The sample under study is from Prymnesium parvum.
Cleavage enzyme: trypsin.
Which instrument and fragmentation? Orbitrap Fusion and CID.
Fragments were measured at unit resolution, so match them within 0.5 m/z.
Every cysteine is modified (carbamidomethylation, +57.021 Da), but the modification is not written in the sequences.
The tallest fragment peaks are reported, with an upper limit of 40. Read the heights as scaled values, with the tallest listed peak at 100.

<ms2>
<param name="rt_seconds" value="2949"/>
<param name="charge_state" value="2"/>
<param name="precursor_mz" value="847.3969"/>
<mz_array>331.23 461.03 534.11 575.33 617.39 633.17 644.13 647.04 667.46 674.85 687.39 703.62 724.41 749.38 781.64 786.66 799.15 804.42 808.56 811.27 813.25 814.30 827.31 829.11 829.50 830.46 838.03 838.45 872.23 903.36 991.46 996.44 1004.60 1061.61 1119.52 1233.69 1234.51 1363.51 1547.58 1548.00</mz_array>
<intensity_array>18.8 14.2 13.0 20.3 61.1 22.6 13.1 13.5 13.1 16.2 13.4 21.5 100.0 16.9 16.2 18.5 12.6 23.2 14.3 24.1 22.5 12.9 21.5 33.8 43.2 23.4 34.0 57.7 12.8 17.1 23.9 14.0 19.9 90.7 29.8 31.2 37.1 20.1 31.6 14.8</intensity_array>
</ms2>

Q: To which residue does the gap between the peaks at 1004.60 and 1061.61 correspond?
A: Gap 57.01: glycine (G), residue mass 57.02.

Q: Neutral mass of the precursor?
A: Take the m/z, subtract 1.00728, multiply what remains by 2, and you get 1692.779 Da.

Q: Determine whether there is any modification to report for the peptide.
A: No reportable modification.

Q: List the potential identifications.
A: MDVDGDGTVTKDEAIK, 99%

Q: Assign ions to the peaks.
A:
- 331.23: y3
- 575.33: y5
- 804.42: y7
- 1004.60: y9
- 1061.61: y10
- 1233.69: y12
- 617.39: y12++
- 674.85: y13++
- 724.41: y14++
- 461.03: b4
- 633.17: b6
- 991.46: b10
- 1119.52: b11
- 1234.51: b12
- 1363.51: b13
- 1547.58: b15
- 838.45: p-H2O++